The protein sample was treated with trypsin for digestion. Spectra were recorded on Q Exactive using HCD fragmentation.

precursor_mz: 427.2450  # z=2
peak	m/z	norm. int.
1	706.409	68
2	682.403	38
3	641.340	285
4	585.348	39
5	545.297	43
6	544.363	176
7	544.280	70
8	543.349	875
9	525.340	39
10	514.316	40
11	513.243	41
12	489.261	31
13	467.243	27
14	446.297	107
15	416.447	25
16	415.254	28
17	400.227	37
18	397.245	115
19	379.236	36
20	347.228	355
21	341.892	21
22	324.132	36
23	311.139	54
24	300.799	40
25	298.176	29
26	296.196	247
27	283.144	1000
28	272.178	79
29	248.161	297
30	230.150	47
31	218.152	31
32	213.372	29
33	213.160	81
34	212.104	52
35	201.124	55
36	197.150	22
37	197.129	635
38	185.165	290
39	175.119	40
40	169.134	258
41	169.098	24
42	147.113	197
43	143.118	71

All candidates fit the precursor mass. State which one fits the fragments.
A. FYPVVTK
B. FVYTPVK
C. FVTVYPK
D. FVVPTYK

FYPVVTK, choice A.

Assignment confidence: high
Peak identities: y(1) +K = 147.113, y(2) +T = 248.161, y(3) +V = 347.228, y(4) +V = 446.297, y(5) +P = 543.349, y(5)^2+ = 272.178, y(6) +Y = 706.409, b(2) +FY = 311.139, y(2)-H2O = 230.150, y(5)-H2O = 525.340, a(2) = 283.144, int. PV-CO = 169.134, int. PV = 197.129, int. VT = 201.124, int. PVV = 296.196, int. PVVT = 397.245